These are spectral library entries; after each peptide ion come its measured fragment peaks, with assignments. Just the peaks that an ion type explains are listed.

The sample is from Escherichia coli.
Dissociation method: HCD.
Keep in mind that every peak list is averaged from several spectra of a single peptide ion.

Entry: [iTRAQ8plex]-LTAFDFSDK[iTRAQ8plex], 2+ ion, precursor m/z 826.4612
	[305.21:51] <cleaved tag>
	[390.30:21] <a1>
	[418.30:100] <b1>
	[435.19:8] <TAFD internal>
	[451.32:85] <y1>
	[501.33:20] <b2-H2O>
	[519.34:26] <b2>
	[566.35:12] <y2>
	[572.37:10] <b3-H2O>
	[590.38:29] <b3>
	[653.38:15] <y3>
	[709.45:8] <a4>
	[737.45:15] <b4>
	[800.45:26] <y4>
	[817.46:8] <parent-H2O^2+>
	[852.48:40] <b5>
	[915.48:10] <y5>
	[999.55:8] <b6>
	[1062.54:14] <y6>
	[1133.58:11] <y7>
	[1201.61:19] <b8>
	[1234.63:24] <y8>
Confidence: firm, 99%

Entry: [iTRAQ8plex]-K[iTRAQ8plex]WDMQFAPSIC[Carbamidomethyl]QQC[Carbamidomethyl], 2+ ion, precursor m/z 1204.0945
	[101.07:16] <Q immonium>
	[133.04:22] <C(cam) immonium>
	[167.08:17] <PS-H2O internal>
	[179.05:56] <y1>
	[185.09:22] <PS internal>
	[257.13:14] <QQ internal>
	[280.17:18] <PSI-H2O internal>
	[289.10:100] <y2-H2O>
	[290.08:45] <y2-NH3>
	[298.18:11] <PSI internal>
	[305.21:19] <cleaved tag>
	[307.11:31] <y2>
	[417.16:50] <y3-H2O>
	[418.14:22] <y3-NH3>
	[435.17:11] <y3>
	[458.21:13] <PSIC[Carbamidomethyl] internal>
	[578.18:21] <y4-NH3>
	[586.27:15] <PSIC[Carbamidomethyl]Q internal>
	[595.20:18] <y4>
	[714.32:16] <PSIC[Carbamidomethyl]QQ internal>
	[737.51:60] <b1>
	[758.42:57] <b7^2+>
	[841.45:15] <b9-H2O^2+>
	[850.46:13] <b9^2+>
	[892.37:37] <y7>
	[923.59:11] <b2>
	[1038.62:45] <b3>
	[1169.65:13] <b4>
	[1297.71:35] <b5>
	[1416.79:21] <a6>
	[1417.77:10] <a6 isotope>
	[1444.79:35] <b6>
	[1515.83:59] <b7>
Confidence: firm, 99%

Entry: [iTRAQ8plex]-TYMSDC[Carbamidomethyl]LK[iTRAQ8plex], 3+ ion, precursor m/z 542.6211
	[104.05:34] <M immonium>
	[133.04:22] <C(cam) immonium>
	[136.08:36] <Y immonium>
	[305.21:21] <cleaved tag>
	[406.26:23] <b1>
	[451.32:100] <y1>
	[551.31:8] <b2-H2O>
	[564.40:31] <y2>
	[569.32:30] <b2>
	[672.36:7] <a3>
	[700.36:11] <b3>
	[884.40:11] <b5-H2O>
	[902.42:13] <b5>
Confidence: firm, 99%

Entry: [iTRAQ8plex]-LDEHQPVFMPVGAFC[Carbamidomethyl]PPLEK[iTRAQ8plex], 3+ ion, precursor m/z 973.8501
	[101.07:16] <Q immonium>
	[110.07:31] <H immonium>
	[133.04:14] <C(cam) immonium>
	[169.13:50] <PV-CO internal>
	[197.13:34] <PV internal>
	[254.15:22] <PVG internal>
	[305.21:16] <cleaved tag>
	[325.19:25] <QPV internal>
	[344.20:22] <PVF internal>
	[395.75:11] <y4^2+>
	[400.22:13] <b4^2+>
	[418.30:15] <b1>
	[437.24:14] <PPLE internal>
	[444.28:53] <y5^2+>
	[451.32:49] <y1>
	[455.24:10] <b5-H2O^2+>
	[464.25:91] <b5^2+>
	[472.26:8] <QPVF internal>
	[512.77:24] <b6^2+>
	[533.33:39] <b2>
	[562.31:53] <b7^2+>
	[580.36:17] <y2>
	[635.84:52] <b8^2+>
	[662.37:24] <b3>
	[701.36:21] <b9^2+>
	[771.43:11] <a4>
	[790.50:31] <y4>
	[799.43:41] <b4>
	[887.55:100] <y5>
	[899.49:10] <a5>
	[927.49:73] <b5>
	[1047.58:15] <y6>
	[1123.61:12] <b7>
	[1270.68:17] <b8>
	[1401.72:18] <b9>
	[1518.84:10] <y11>
Confidence: firm, 99%

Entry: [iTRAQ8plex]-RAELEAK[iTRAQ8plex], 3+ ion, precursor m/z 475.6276
	[102.06:71] <E immonium>
	[231.16:32] <b1^2+>
	[305.21:16] <cleaved tag>
	[331.20:100] <b3^2+>
	[373.75:31] <y4-H2O^2+>
	[387.74:27] <b4^2+>
	[438.27:52] <y5-H2O^2+>
	[451.32:51] <y1>
	[452.27:87] <b5^2+>
	[487.78:32] <b6^2+>
	[515.33:37] <b2-NH3>
	[522.36:52] <y2>
	[633.39:37] <y3-H2O>
	[644.37:72] <b3-NH3>
	[651.40:20] <y3>
	[661.39:31] <b3>
	[757.45:19] <b4-NH3>
	[774.48:13] <b4>
	[875.53:19] <y5-H2O>
	[886.50:16] <b5-NH3>
	[903.52:44] <b5>
	[974.57:17] <b6>
Confidence: firm, 98%